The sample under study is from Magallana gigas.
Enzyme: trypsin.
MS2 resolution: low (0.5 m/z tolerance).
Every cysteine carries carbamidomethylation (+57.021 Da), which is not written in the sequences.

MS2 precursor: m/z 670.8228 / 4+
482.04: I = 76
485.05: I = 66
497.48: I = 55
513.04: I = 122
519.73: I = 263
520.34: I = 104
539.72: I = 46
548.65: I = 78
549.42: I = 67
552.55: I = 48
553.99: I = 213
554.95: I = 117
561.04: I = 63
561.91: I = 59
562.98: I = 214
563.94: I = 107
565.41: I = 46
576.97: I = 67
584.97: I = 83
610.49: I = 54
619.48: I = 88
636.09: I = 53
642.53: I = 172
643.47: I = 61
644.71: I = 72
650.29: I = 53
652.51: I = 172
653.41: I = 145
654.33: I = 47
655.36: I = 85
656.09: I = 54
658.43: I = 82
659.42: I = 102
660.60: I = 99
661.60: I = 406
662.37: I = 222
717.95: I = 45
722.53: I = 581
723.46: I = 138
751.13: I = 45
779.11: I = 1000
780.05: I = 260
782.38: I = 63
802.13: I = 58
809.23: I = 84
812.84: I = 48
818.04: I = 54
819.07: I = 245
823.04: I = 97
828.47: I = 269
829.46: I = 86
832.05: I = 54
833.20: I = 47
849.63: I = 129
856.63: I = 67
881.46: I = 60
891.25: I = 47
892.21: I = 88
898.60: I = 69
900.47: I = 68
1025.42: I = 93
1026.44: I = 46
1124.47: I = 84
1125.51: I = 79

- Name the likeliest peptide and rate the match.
  LLNDHESDTVICMNPLHEIQSSK [almost certain]

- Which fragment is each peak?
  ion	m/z
y13+++ or y9++	519.73
b10++	562.98
b11++	619.48
y11++	642.53
y12++ or b6+	722.53
y13++	779.11
b7+	809.23
y21+++	819.07
y7+ or y14++	828.47
b9+	1025.42
b9+ M+1	1026.44
b10+	1124.47

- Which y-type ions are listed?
  y11, y13 and y21.